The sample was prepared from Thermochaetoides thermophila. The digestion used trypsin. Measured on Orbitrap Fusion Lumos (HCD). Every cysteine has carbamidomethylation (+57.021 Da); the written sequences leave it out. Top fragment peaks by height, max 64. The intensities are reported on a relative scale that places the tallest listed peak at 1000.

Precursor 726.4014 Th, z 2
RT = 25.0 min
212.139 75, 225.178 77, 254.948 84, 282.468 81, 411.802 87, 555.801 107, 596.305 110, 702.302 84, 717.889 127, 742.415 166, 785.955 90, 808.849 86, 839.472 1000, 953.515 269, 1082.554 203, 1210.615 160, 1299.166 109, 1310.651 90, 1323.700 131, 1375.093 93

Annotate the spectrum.
742.42 [y7+], 839.47 [y8+], 953.52 [y9+], 1082.55 [y10+], 1210.62 [y11+], 1323.70 [y12+], 596.31 [b5-NH3+], 717.89 [precursor-NH3++]

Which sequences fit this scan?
{"KLQENPPTAGQIR": "very strong, 99%"}

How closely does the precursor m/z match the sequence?
The calculated m/z comes out at 726.4019, for an error of -0.7 ppm.